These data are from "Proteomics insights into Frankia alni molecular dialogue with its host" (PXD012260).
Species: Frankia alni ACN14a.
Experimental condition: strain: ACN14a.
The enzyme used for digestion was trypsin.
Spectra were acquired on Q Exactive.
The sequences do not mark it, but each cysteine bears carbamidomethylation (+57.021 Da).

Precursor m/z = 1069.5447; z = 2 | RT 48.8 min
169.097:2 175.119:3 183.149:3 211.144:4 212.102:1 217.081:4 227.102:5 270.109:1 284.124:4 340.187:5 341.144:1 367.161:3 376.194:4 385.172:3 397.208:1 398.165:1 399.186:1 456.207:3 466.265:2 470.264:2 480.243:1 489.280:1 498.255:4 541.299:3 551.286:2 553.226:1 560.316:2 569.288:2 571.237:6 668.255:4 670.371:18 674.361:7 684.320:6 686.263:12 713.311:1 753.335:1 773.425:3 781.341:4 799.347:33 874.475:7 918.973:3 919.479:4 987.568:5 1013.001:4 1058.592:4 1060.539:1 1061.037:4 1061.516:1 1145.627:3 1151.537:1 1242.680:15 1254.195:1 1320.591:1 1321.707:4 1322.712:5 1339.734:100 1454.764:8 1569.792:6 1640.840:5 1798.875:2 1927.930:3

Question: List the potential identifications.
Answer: {"LPEGTADDPPSALTVNALSNR": 0.99}

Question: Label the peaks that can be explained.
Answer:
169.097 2 ?
175.119 3 y1
183.149 3 a2
211.144 4 b2
212.102 1 ?
217.081 4 ?
227.102 5 PE internal
270.109 1 ?
284.124 4 PEG internal
340.187 5 b3
341.144 1 ?
367.161 3 ?
376.194 4 y3
385.172 3 PEGT internal
397.208 1 b4
398.165 1 ?
399.186 1 ?
456.207 3 PEGTA internal
466.265 2 PPSAL internal
470.264 2 a5
480.243 1 b5-H2O
489.280 1 y4
498.255 4 b5
541.299 3 a6
551.286 2 b6-H2O
553.226 1 ?
560.316 2 y5
569.288 2 b6
571.237 6 PEGTAD internal
668.255 4 ?
670.371 18 y13^2
674.361 7 y6
684.320 6 b7
686.263 12 ?
713.311 1 ?
753.335 1 ?
773.425 3 y7
781.341 4 b8-H2O
799.347 33 b8
874.475 7 y8
918.973 3 ?
919.479 4 ?
987.568 5 y9
1013.001 4 y20^2
1058.592 4 y10
1060.539 1 precursor-H2O^2
1061.037 4 precursor-NH3^2
1061.516 1 ?
1145.627 3 y11
1151.537 1 b12
1242.680 15 y12
1254.195 1 ?
1320.591 1 ?
1321.707 4 y13-H2O
1322.712 5 y13-NH3
1339.734 100 y13
1454.764 8 y14
1569.792 6 y15
1640.840 5 y16
1798.875 2 y18
1927.930 3 y19

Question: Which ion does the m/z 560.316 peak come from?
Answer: The ion at m/z 560.316 is y5, corresponding to the last 5 residues (ALSNR), charge 1+.

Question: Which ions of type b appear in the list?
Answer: b2, b3, b4, b5, b6, b7, b8 and b12.

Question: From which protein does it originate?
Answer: Beta-phosphoglucomutase (pgcM, Q0RBC9), residues 82 to 102.